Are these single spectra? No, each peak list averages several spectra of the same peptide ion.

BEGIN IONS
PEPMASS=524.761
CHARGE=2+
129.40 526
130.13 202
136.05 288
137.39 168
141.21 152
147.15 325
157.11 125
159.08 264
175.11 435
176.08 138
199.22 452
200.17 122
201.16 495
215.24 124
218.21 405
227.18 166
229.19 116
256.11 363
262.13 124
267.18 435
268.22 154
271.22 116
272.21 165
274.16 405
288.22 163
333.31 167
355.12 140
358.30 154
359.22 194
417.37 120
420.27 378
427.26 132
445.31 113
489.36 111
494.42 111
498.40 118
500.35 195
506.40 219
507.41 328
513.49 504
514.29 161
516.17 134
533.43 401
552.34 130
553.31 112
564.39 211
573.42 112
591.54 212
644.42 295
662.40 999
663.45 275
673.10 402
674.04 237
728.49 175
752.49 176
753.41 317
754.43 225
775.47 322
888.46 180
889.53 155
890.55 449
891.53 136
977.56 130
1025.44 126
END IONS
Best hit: ASDIEISDAK
Probability correct: 99%
Elemental formula: C43H73N11O19
Intensity explained: 45%
Residues the ladder does not order: none
Ion assignments: 130.13 y(1)-NH3; 141.21 b(2)-H2O; 147.15 y(1); 159.08 b(2); 201.16 y(2)-NH3; 218.21 y(2); 256.11 b(3)-H2O; 267.18 y(5)^2+; 274.16 b(3); 333.31 y(3); 359.22 a(4); 420.27 y(4); 489.36 y(9)^2+; 533.43 y(5); 644.42 y(6)-H2O; 662.40 y(6); 663.45 y(6) iso1; 775.47 y(7); 890.55 y(8); 891.53 y(8) iso1; 977.56 y(9)

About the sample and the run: This one is from Zea mays. Precursors were fragmented using HCD. Fragment masses are of low resolution, good to about 0.5 m/z.